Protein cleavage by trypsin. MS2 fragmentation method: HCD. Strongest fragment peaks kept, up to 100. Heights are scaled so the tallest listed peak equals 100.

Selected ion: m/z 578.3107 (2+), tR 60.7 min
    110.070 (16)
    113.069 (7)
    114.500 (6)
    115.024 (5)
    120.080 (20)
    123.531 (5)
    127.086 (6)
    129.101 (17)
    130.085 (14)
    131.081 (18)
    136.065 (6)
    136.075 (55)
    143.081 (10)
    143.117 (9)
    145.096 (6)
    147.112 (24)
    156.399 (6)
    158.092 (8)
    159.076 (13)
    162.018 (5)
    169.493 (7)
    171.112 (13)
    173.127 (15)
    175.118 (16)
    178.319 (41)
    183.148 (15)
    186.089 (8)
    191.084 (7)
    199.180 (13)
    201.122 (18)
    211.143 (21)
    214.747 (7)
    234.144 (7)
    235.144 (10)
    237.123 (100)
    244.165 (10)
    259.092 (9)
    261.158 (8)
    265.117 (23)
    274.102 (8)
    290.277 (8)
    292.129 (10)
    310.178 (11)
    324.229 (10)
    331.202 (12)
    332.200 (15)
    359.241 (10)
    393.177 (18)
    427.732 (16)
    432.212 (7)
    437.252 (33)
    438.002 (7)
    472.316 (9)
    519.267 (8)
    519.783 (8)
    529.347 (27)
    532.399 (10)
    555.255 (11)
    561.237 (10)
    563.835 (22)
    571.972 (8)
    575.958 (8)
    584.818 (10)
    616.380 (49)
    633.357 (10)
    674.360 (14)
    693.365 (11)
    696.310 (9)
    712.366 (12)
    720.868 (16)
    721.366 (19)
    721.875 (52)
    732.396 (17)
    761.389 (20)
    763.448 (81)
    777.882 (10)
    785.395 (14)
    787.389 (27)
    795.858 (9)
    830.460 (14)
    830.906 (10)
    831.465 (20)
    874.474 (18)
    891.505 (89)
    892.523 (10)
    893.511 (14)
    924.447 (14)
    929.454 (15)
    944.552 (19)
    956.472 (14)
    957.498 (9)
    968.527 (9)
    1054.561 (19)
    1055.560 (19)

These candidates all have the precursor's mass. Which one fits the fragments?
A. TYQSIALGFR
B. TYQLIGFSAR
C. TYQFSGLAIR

Best fit: C
b and y ions matched to peaks: 6 for A, 6 for B and 10 for C.

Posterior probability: 99%
Fragment ions: imm. F at 120.080 | imm. Y at 136.075 | y1-NH3 at 158.092 | y1 at 175.118 | a2 at 237.123 | b2 at 265.117 | int FSG at 292.129 | y3 at 359.241 | b3 at 393.177 | y8-H2O^2 at 437.252 | y4 at 472.316 | y9-NH3^2 at 519.267 | y5 at 529.347 | y6 at 616.380 | y7 at 763.448 | y8-NH3 at 874.474 | y8 at 891.505 | y9 at 1054.561 | y9 13C at 1055.560